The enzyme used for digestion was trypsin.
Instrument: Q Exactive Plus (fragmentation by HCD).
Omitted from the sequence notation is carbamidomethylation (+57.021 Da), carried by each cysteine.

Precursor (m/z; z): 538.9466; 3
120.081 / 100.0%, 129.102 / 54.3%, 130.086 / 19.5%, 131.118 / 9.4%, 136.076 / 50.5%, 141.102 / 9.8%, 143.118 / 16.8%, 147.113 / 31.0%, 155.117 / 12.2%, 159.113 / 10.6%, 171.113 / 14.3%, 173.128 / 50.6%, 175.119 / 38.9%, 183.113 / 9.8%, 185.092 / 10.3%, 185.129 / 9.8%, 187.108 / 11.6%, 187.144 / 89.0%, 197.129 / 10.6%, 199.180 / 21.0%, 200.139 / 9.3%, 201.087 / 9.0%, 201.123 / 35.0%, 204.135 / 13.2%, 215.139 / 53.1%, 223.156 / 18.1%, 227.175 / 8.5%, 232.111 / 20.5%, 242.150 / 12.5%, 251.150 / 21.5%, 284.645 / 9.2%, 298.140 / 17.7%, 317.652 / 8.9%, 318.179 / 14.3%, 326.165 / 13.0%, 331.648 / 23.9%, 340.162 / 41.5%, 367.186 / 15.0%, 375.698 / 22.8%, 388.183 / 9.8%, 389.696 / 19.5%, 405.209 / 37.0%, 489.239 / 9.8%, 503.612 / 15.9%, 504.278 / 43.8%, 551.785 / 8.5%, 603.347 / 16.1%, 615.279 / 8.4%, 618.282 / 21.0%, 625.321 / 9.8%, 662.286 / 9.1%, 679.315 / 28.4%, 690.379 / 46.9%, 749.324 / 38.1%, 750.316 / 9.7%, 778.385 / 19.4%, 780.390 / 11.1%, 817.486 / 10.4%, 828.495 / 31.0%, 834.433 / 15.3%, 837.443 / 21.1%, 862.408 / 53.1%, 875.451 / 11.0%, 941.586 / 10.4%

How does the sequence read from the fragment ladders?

From precursor m/z 538.9466 and charge 3+, the neutral mass comes to 1613.818 Da.

y series from the C-terminal end, starting value H2O + H+ (19.018):
y1 147.113: +128.095 = K
y2 204.135: +57.022 = G
y3 318.179: +114.044 = N
y4 405.209: +87.030 = S
y5 504.278: +99.069 = V
y6 603.347: +99.069 = V
y7 690.379: +87.032 = S
y8 837.443: +147.064 = F
Step from the final y ion to the whole peptide (MH+): 777.38 = a stretch of undetermined residues

b series, read from the N-terminus, beginning at a proton (1.007):
b1 155.117: +154.110 = K with the terminal +26.02
b(n) 679.315: +524.198 = a stretch of undetermined residues
b(n) 778.385: +99.070 = V

Putting the steps together: [Delta:H(2)C(2)]-K[524.198 Da]VFSVVSNGK. This is not a full sequence.

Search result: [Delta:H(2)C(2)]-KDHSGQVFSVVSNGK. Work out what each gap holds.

524.198 = DHSGQ (calculated 524.198)
Calculated mass 1613.816 Da; observed 1613.818 Da.

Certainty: 85%
Matched peaks: 120.081 -> imm F, 129.102 -> y1-H2O, 130.086 -> y1-NH3, 147.113 -> y1, 155.117 -> b1, 187.108 -> y2-NH3, 204.135 -> y2, 242.150 -> a2, 318.179 -> y3, 331.648 -> b6-NH3++, 340.162 -> b6++, 388.183 -> y4-NH3, 389.696 -> b7++, 405.209 -> y4, 504.278 -> y5, 603.347 -> y6, 662.286 -> b6-NH3, 679.315 -> b6, 690.379 -> y7, 778.385 -> b7, 837.443 -> y8